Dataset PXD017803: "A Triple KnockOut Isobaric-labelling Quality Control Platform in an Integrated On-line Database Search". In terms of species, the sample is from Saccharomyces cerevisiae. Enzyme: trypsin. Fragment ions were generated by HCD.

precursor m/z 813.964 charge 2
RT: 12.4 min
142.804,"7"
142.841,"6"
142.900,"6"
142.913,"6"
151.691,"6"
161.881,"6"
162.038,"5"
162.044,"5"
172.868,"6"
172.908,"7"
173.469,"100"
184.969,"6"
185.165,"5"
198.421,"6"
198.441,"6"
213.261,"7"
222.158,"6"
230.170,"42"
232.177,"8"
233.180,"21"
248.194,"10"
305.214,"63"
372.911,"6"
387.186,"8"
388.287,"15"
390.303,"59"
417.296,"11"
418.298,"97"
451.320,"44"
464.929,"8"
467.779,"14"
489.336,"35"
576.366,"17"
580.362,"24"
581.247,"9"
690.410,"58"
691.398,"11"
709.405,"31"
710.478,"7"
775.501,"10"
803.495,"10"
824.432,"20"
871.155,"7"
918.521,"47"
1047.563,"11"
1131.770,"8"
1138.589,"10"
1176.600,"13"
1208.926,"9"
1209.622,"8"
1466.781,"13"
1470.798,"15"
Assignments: tag ion (305.214) | a1 (390.303) | b1 (418.298) | y1 (451.320) | b2 (489.336) | b3 (576.366) | y2 (580.362) | b4 (690.410) | y3-H2O (691.398) | y3 (709.405) | a5 (775.501) | b5 (803.495) | y4 (824.432) | b6 (918.521) | b7 (1047.563) | y7 (1138.589) | b8 (1176.600) | y8 (1209.622)
Assignment: (itraq8)-LASNLDEEK(itraq8)
Reliability: 99%
Close rivals: nothing close
Calculated monoisotopic mass: 1625.9086 Da | Organism: Saccharomyces cerevisiae | Order taken from the database: none